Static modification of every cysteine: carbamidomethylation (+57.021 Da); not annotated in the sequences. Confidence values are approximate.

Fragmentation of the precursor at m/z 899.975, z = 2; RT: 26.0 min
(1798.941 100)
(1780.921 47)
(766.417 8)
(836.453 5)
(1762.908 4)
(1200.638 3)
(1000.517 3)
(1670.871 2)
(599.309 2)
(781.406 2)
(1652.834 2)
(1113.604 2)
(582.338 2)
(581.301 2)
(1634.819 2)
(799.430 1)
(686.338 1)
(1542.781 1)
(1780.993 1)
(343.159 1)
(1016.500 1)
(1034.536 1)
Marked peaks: 582.338 (y5) | 766.417 (y7 +PS) | 1000.517 (y9 +YA) | 1113.604 (y10 +L) | 1200.638 (y11 +S) | 1542.781 (y15) | 1670.871 (y16 +K) | 599.309 (b6) | 686.338 (b7 +S) | 799.430 (b8 +L) | 1652.834 (b16) | 581.301 (b6-H2O) | 781.406 (b8-H2O) | 1016.500 (b10-NH3) | 1634.819 (b16-H2O) | 1798.941 (p)
Best hit: QKGEGVSLYAPSHGLQK
Match confidence: 0.99
Monoisotopic mass: 1797.9373 Da
Cleavages seen: 8 of 16
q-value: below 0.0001
Measured neutral mass: 1797.935 Da
Residues whose order the peaks leave open: G3-V6, Y9-A10, P11-S12, H13-Q16

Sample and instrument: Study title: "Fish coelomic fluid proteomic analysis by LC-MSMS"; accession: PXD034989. Protein digestion was performed with trypsin. Acquired on timsTOF Pro.